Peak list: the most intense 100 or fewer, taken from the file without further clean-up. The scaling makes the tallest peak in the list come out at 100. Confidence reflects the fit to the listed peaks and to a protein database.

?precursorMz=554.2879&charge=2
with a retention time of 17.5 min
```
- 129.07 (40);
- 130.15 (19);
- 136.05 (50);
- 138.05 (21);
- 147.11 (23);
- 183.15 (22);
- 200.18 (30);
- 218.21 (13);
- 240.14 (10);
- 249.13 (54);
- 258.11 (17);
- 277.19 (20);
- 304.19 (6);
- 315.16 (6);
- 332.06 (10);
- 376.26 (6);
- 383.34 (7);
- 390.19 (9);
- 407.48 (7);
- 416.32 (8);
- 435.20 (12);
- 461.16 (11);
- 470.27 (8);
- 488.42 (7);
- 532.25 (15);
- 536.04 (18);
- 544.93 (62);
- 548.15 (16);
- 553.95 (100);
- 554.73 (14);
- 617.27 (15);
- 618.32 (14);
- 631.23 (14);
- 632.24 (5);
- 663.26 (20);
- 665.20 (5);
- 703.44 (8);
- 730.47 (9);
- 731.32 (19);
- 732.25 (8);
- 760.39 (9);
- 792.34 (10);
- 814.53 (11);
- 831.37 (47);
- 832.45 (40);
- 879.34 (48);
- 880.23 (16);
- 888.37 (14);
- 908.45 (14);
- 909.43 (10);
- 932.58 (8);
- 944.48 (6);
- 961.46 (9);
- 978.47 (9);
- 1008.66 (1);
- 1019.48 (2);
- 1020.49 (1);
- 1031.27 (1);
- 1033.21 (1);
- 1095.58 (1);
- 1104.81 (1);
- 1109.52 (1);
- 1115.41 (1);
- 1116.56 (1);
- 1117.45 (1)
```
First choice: YLAEVAAGDAK
Confidence: 99%
Mods: none | Formula: C49H78N12O17 | Error: +0.4 ppm | Share of listed intensity explained: 37% | Cleavages seen: 9 of 10 | Neutral mass: 1106.561 Da | Residues the ladder does not order: G8-D9
Assigned peaks:
m/z 129.07: y1-H2O
m/z 147.11: y1
m/z 200.18: y2-H2O
m/z 218.21: y2
m/z 249.13: a2
m/z 277.19: b2
m/z 315.16: y3-H2O
m/z 390.19: y4
m/z 416.32: y9++
m/z 461.16: y5
m/z 532.25: y6
m/z 544.93: precursor-H2O++
m/z 631.23: y7
m/z 632.24: y7 iso1
m/z 760.39: y8
m/z 831.37: y9
m/z 944.48: y10
m/z 961.46: b10

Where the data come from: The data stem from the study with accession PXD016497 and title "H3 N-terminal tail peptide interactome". The sample derives from Xenopus laevis. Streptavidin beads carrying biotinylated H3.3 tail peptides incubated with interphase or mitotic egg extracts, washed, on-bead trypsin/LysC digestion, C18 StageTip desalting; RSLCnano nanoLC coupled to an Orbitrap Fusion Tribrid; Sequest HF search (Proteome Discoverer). Protease for the digest: trypsin. The data were collected using HCD fragmentation. Fragments were measured at unit resolution, so match them within 0.5 m/z.